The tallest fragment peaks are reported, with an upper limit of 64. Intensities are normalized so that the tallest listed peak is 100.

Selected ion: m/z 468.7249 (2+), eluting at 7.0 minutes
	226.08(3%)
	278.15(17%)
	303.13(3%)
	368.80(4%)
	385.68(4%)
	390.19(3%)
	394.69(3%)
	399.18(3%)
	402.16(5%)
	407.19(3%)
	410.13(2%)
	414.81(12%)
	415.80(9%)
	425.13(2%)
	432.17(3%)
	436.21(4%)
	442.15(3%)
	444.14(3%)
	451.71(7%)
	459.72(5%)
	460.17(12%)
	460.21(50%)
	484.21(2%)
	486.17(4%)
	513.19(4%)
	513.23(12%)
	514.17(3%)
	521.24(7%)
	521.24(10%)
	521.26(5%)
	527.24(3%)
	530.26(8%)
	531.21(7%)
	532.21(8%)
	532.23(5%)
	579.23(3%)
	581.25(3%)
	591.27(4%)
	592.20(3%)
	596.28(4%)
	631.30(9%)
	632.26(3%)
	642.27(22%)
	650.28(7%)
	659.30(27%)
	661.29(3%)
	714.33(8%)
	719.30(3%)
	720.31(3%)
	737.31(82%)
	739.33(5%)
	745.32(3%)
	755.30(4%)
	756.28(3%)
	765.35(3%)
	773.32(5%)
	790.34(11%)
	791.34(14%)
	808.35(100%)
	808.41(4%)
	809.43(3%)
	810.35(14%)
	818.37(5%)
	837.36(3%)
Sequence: KASENEMK, 99%
Molecular formula: C37H65N11O15S | Monoisotopic mass: 935.4382 Da | Precursor mass error: -3.2 ppm | Matched intensity: 65% | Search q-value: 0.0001 | Protein match: Glyceraldehyde-3-phosphate dehydrogenase (gapA, A0A1G5HCQ8) | Position in protein: 263-270 | Precursor neutral mass: 935.435 Da | Stretches of unproven order: none
Explained peaks:
ion	m/z
y(2)	278.15
y(3)	407.19
y(4)	521.24
y(5)	650.28
y(6)	737.31
y(7)	808.35
b(5)	530.26
b(6)	659.30
b(7)	790.34
y(5)-H2O	632.26
y(6)-H2O	719.30
b(4)-NH3	399.18
b(5)-NH3	513.23
b(6)-NH3	642.27
b(7)-NH3	773.32
a(6)	631.30
parent-H2O²⁺	459.72
parent-NH3²⁺	460.21
SENE internal	460.17

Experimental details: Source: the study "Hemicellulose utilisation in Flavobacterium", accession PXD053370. The specimen is from Flavobacterium sp. F52. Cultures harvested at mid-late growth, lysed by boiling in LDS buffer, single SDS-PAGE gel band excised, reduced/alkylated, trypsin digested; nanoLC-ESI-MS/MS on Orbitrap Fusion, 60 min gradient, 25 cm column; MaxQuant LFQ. Sample conditions: strain: DSM2064 (UW101); material: whole cells; medium: minimal A medium with glucose. The proteins had been digested by trypsin. The instrument in this experiment was Orbitrap Fusion.